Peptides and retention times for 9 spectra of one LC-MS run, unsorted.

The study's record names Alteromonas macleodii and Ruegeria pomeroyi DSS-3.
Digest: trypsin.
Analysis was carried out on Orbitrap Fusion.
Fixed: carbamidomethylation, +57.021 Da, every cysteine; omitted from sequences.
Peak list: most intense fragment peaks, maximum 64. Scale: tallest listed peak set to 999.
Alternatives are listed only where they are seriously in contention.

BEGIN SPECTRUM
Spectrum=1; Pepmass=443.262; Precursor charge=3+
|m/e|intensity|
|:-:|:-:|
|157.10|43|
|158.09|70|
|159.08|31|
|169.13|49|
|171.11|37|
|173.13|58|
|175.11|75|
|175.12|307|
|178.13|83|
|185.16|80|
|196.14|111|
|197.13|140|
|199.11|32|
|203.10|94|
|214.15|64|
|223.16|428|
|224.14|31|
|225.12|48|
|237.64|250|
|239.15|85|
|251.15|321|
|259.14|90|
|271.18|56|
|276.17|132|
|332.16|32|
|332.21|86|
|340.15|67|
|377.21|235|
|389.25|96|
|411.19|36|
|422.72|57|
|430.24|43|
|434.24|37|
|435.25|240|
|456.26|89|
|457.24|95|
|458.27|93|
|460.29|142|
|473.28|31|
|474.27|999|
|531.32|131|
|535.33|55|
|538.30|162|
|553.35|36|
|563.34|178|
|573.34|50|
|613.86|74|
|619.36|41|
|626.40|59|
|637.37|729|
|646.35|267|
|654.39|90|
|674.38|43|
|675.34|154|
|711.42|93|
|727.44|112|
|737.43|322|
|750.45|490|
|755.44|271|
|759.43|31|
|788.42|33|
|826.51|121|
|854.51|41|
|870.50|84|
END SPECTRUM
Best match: TTVRPVTVPTTR - confident, 99%
What each peak is:
175.12  y1 +R
276.17  y2 +T
377.21  y3 +T
474.27  y4 +P
237.64  y4 2+
573.34  y5 +V
674.38  y6 +T
870.50  y8 +PV
563.34  y10 2+ +VR
613.86  y11 2+ +T
203.10  b2 +TT
458.27  b4 +VR
654.39  b6 +PV
755.44  b7 +T
854.51  b8 +V
158.09  y1-NH3
259.14  y2-NH3
456.26  y4-H2O
457.24  y4-NH3
538.30  b5-NH3
637.37  b6-NH3
737.43  b7-H2O
175.11  a2
626.40  a6
727.44  a7
826.51  a8
169.13  internal PV-CO
171.11  internal PT-CO
197.13  internal PV
199.11  internal PT
Elution time: 46.5 minutes

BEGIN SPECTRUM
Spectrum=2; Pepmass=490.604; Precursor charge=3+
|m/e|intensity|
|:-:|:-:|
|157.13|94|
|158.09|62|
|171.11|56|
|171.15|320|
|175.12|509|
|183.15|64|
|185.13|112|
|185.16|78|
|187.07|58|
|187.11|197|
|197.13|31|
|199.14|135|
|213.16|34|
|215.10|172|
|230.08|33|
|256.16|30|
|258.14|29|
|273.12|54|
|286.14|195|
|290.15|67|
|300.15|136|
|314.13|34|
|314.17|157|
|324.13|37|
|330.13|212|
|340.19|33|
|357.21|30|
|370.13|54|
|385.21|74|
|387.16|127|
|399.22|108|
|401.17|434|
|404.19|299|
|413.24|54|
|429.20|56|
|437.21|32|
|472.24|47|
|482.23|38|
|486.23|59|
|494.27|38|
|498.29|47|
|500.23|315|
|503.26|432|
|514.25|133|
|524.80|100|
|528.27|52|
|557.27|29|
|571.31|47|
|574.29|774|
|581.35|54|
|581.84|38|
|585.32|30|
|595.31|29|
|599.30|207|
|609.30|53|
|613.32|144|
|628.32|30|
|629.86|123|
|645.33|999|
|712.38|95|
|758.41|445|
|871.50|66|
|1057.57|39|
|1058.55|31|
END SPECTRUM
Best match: VVDVDAILAAVNDR - confident, 99%
What each peak is:
175.12  y1 +R
290.15  y2 +D
404.19  y3 +N
503.26  y4 +V
574.29  y5 +A
645.33  y6 +A
758.41  y7 +L
871.50  y8 +I
1057.57  y10 +DA
199.14  b2 +VV
314.17  b3 +D
413.24  b4 +V
528.27  b5 +D
599.30  b6 +A
712.38  b7 +I
158.09  y1-NH3
273.12  y2-NH3
387.16  y3-NH3
486.23  y4-NH3
557.27  y5-NH3
171.15  a2
571.31  a6
157.13  internal AI-CO
171.11  internal AV
185.13  internal AI
187.07  internal DA
187.11  internal VD-CO
215.10  internal VD
230.08  internal ND
256.16  internal LAA
286.14  internal VDA
300.15  internal DAI
330.13  internal DVD
399.22  internal VDAI
401.17  internal DVDA
429.20  internal VDVD
Elution time: 122.1 minutes

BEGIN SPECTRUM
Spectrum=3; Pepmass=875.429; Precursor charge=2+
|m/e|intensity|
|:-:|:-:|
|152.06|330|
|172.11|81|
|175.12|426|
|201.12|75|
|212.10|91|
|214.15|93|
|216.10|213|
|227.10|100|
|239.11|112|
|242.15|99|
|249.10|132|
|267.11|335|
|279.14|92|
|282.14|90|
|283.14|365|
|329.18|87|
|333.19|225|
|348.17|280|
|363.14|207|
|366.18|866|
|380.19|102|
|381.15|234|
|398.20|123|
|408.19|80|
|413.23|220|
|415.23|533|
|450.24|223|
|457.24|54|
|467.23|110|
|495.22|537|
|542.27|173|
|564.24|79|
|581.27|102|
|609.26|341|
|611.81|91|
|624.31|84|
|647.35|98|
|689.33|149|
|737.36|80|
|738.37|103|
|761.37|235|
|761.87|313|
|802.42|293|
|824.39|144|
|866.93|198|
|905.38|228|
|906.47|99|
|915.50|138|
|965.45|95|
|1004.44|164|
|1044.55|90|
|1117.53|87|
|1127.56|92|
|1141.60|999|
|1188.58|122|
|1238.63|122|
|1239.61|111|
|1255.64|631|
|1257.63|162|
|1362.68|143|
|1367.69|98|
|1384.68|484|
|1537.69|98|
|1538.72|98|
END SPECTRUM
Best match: DIHENPEILFETHR - confident, 99%
What each peak is:
175.12  y1 +R
413.23  y3 +TH
542.27  y4 +E
689.33  y5 +F
802.42  y6 +L
915.50  y7 +I
1044.55  y8 +E
1141.60  y9 +P
1255.64  y10 +N
1384.68  y11 +E
761.37  y12 2+ +H
366.18  b3 +DIH
495.22  b4 +E
609.26  b5 +N
1238.63  y10-NH3
348.17  b3-H2O
201.12  a2
467.23  a4
581.27  a5
866.93  precursor-NH3 2+
212.10  internal NP
227.10  internal PE
239.11  internal TH
249.10  internal HE-H2O
267.11  internal HE
363.14  internal HEN-H2O
380.19  internal IHE
381.15  internal HEN
761.87  y12 2+ iso1
Elution time: 81.7 minutes

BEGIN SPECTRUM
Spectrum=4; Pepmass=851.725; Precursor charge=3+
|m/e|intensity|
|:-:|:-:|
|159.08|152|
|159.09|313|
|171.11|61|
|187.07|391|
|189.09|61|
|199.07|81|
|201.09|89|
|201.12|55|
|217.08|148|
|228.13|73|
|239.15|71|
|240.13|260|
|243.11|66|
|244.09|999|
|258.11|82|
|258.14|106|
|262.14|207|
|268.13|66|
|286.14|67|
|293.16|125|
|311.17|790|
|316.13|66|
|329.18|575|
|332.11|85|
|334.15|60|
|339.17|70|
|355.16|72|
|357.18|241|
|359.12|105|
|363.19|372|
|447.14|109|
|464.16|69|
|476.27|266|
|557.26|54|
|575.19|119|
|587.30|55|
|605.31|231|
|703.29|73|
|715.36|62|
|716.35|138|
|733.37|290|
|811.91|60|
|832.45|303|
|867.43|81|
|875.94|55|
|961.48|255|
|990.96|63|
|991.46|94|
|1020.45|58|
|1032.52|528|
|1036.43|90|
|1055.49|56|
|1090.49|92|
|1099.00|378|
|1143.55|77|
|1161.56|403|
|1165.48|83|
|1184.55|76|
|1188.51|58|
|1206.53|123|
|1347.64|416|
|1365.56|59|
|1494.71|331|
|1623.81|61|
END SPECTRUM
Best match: ADGISEDDQKFWEAEVQELTDK - confident, 99%
What each peak is:
262.14  y2 +DK
363.19  y3 +T
476.27  y4 +L
605.31  y5 +E
733.37  y6 +Q
961.48  y8 +EV
1032.52  y9 +A
1161.56  y10 +E
1347.64  y11 +W
1494.71  y12 +F
811.91  y13 2+ +K
875.94  y14 2+ +Q
990.96  y16 2+ +DD
1055.49  y17 2+ +E
1099.00  y18 2+ +S
187.07  b2 +AD
244.09  b3 +G
357.18  b4 +I
1206.53  b11
587.30  y5-H2O
715.36  y6-H2O
716.35  y6-NH3
1143.55  y10-H2O
867.43  y14-NH3 2+
1090.49  y18-NH3 2+
339.17  b4-H2O
1188.51  b11-H2O
159.08  a2
329.18  a4
171.11  internal GI
189.09  internal SE-CO
199.07  internal SE-H2O
201.09  internal EA
201.12  internal IS
217.08  internal SE
228.13  internal VQ
240.13  internal GIS-H2O
258.11  internal QE
258.14  internal GIS
286.14  internal DGI
316.13  internal WE
332.11  internal SED
334.15  internal FW
359.12  internal DDQ
447.14  internal SEDD
159.09  Imm-W
991.46  y16 2+ iso1
Elution time: 121.7 minutes

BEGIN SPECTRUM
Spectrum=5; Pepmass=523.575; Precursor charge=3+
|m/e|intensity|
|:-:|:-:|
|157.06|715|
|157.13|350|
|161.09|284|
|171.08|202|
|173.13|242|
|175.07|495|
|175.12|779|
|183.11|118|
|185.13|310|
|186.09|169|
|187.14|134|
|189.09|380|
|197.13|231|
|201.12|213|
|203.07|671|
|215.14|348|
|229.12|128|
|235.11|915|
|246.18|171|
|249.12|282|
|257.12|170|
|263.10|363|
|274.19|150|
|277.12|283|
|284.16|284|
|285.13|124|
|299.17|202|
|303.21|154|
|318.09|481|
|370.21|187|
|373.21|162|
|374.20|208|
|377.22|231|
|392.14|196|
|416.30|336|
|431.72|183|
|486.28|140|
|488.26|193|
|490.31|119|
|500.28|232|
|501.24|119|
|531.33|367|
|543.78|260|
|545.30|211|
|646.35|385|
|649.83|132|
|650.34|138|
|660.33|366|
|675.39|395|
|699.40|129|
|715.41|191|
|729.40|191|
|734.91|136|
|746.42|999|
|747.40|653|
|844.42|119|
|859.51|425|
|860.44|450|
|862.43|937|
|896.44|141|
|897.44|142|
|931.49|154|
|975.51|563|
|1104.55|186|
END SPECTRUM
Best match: SDDFELDTDDLKR - confident, 99%
What each peak is:
175.12  y1 +R
303.21  y2 +K
531.33  y4 +DL
646.35  y5 +D
747.40  y6 +T
374.20  y6 2+
862.43  y7 +D
431.72  y7 2+
975.51  y8 +L
488.26  y8 2+
1104.55  y9 +E
203.07  b2 +SD
318.09  b3 +D
844.42  y7-H2O
543.78  y9-H2O 2+
175.07  a2
392.14  internal DFE
Another precursor seems to contribute: STIANALMVK (2+, m/z 524.30): b2 189.09, y2 246.18, b4 373.21, y3 377.22, y4 490.31, y6 675.39, y7 746.42, y8 859.51
Elution time: 76.6 minutes

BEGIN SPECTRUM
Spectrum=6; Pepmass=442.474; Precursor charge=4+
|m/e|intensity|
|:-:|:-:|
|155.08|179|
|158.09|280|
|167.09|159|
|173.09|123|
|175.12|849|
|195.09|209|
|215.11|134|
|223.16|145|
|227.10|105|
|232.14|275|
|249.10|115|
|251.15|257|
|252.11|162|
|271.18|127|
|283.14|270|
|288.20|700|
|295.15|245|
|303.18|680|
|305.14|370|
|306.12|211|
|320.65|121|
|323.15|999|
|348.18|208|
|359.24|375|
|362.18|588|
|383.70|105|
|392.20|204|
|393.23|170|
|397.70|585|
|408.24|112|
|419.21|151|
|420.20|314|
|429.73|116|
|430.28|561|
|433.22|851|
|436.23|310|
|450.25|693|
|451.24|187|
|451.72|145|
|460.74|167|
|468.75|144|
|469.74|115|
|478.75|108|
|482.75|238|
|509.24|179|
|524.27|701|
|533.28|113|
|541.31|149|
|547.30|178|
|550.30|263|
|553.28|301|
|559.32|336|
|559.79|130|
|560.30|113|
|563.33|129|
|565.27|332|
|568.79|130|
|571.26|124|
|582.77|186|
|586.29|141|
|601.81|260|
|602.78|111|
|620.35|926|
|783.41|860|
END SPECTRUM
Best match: ANHLEPGAGHYGIFAGR - confident, 99%
What each peak is:
175.12  y1 +R
232.14  y2 +G
303.18  y3 +A
450.25  y4 +F
563.33  y5 +I
620.35  y6 +G
783.41  y7 +Y
460.74  y8 2+ +H
553.28  y11 2+ +GAG
601.81  y12 2+ +P
323.15  b3 +ANH
436.23  b4 +L
565.27  b5 +E
283.14  b5 2+
602.78  b12 2+
215.11  y2-NH3
433.22  y4-NH3
383.70  y7-NH3 2+
305.14  b3-H2O
306.12  b3-NH3
158.09  a2
295.15  a3
408.24  a4
155.08  internal PG
167.09  internal GH-CO
195.09  internal GH
223.16  internal HL-CO
227.10  internal EP
251.15  internal HL
252.11  internal NH
420.20  internal PGAGH
Elution time: 67.9 minutes

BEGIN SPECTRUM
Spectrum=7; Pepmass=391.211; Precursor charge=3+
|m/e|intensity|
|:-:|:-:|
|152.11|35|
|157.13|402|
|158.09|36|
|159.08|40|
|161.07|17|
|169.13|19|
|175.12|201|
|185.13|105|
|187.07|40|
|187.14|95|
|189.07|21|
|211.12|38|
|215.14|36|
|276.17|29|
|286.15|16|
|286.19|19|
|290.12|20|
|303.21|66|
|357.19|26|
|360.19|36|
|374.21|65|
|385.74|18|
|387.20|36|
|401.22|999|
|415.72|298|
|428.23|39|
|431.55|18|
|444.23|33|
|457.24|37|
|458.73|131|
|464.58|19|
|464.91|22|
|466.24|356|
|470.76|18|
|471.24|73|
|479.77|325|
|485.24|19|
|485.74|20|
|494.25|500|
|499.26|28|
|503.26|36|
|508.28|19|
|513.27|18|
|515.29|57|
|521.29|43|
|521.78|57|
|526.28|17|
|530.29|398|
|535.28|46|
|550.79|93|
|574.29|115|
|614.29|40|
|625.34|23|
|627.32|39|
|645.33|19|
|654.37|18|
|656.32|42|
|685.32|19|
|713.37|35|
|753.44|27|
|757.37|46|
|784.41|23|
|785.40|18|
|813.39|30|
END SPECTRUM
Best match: ALADARAEAQR - confident, 99%
What each peak is:
175.12  y1 +R
374.21  y3 +AQ
503.26  y4 +E
574.29  y5 +A
401.22  y7 2+ +AR
458.73  y8 2+ +D
494.25  y9 2+ +A
550.79  y10 2+ +L
185.13  b2 +AL
499.26  b10 2+
158.09  y1-NH3
286.15  y2-NH3
357.19  y3-NH3
485.24  y4-H2O
713.37  y6-NH3
784.41  y7-NH3
485.74  y9-NH3 2+
157.13  a2
159.08  internal AD-CO
187.07  internal AD
428.23  internal ARAE
Elution time: 35.6 minutes

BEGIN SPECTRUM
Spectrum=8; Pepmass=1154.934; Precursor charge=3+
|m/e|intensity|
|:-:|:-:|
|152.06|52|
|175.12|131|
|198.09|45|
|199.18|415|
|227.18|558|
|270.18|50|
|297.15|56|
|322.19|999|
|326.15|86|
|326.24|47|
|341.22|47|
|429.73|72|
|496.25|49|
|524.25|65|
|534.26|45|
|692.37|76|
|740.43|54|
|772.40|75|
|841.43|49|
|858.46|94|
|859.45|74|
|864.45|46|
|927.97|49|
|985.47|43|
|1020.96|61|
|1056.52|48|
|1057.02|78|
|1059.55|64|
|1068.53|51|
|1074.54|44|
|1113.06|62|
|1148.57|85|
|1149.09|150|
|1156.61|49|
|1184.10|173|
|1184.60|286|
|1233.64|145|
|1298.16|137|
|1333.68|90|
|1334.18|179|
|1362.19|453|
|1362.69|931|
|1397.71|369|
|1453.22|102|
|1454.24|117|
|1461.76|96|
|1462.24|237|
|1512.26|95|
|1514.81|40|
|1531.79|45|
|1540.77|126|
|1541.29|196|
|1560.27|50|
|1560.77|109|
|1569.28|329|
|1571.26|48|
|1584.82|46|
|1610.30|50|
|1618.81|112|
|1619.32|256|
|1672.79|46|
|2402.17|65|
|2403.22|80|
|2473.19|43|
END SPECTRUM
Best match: LLVGGTQAGAEVAALQEQASNAPVTVEPARPDFR - confident, 99%
What each peak is:
175.12  y1 +R
322.19  y2 +F
534.26  y4 +PD
858.46  y7 +PAR
429.73  y7 2+
692.37  y12 2+
927.97  y17 2+
1056.52  y19 2+ +QE
1113.06  y20 2+ +L
1184.10  y22 2+ +AA
1233.64  y23 2+ +V
1298.16  y24 2+ +E
1333.68  y25 2+ +A
1362.19  y26 2+ +G
1397.71  y27 2+ +A
1512.26  y29 2+ +TQ
1540.77  y30 2+ +G
1569.28  y31 2+ +G
1618.81  y32 2+ +V
227.18  b2 +LL
326.24  b3 +V
740.43  b8
841.43  y7-NH3
1453.22  y28-NH3 2+
1560.27  y31-H2O 2+
1560.77  y31-NH3 2+
1610.30  y32-NH3 2+
199.18  a2
270.18  internal LVG
1057.02  y19 2+ iso1
1184.60  y22 2+ iso1
1334.18  y25 2+ iso1
1362.69  y26 2+ iso1
1619.32  y32 2+ iso1
Elution time: 109.4 minutes

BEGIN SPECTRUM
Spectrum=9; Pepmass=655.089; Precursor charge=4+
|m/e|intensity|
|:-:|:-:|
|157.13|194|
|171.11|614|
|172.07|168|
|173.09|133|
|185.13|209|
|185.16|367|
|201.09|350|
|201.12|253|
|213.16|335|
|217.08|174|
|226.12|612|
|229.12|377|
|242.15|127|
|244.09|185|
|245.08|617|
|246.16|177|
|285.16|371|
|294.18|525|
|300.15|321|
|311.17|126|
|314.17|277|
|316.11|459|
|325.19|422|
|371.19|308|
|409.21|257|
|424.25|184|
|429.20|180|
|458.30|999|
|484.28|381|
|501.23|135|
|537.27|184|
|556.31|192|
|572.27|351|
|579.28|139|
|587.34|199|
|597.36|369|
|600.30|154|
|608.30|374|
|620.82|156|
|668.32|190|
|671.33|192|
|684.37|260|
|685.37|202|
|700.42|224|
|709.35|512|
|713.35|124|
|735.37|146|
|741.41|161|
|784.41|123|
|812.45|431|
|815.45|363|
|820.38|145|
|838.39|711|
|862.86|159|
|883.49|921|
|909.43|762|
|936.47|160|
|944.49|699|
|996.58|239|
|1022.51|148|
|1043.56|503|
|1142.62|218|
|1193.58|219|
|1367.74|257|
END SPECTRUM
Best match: LVVKADDAAIDEALGNLAETAQDFK - confident, 99%
What each peak is:
294.18  y2 +FK
409.21  y3 +D
537.27  y4 +Q
608.30  y5 +A
709.35  y6 +T
838.39  y7 +E
909.43  y8 +A
1022.51  y9 +L
1193.58  y11 +GN
213.16  b2 +LV
741.41  b7
812.45  b8 +A
883.49  b9 +A
996.58  b10 +I
556.31  b11 2+ +D
620.82  b12 2+ +E
820.38  y7-H2O
185.16  a2
242.15  internal ALG
285.16  internal LGN
314.17  internal EAL
316.11  internal DEA
429.20  internal AIDE
Another precursor seems to contribute: AVEALLPQVVEDLEPTLK (3+, m/z 655.37): b2 171.11, b3 300.15, b4 371.19, y4 458.30, b5 484.28, y5 587.34, b6 597.36, y6 700.42, y7 815.45, y8 944.49, y9 1043.56, y12 1367.74
Elution time: 134.6 minutes